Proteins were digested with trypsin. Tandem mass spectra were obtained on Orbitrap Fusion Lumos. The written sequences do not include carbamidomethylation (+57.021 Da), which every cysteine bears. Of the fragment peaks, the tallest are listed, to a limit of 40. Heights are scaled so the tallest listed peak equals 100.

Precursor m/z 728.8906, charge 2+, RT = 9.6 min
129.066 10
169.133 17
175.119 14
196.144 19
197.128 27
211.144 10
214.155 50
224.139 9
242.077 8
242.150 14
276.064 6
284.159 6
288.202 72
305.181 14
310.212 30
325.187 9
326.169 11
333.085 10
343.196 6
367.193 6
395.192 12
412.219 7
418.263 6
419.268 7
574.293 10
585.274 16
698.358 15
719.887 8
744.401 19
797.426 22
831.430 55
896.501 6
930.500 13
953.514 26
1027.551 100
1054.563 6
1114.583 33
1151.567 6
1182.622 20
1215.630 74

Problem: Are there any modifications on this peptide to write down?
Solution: No, nothing to report.

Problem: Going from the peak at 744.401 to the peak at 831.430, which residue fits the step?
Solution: The separation is 87.029, consistent with serine (S) at residue mass 87.032.

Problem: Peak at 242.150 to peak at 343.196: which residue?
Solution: Here the gap is 101.046, a match for threonine (T) with its residue mass of 101.048.

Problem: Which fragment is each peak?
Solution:
y1 +R 175.119
y2 +I 288.202
y5 +NGD 574.293
y7 +GI 744.401
y8 +S 831.430
y9 +V 930.500
y10 +P 1027.551
y11 +S 1114.583
y12 +T 1215.630
b2 +QI 242.150
b3 +T 343.196
b2-18 224.139
b3-18 325.187
b3-17 326.169
b4-18 412.219
b12-18 1151.567
a2 214.155
prec-18^2 719.887
int(PV-28) 169.133
int(PV) 197.128
int(SPV) 284.159

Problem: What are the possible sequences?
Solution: QITSPVSGINGDIR - 0.99

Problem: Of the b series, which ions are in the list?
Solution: b2 and b3.

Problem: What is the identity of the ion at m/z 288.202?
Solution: m/z 288.202 is identified as y2, representing the last 2 residues (IR), charge 1+.

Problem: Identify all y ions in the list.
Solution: y1, y2, y5, y7, y8, y9, y10, y11 and y12.

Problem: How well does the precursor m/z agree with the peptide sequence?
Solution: Calculated m/z: 728.8914; error: -1.0 ppm.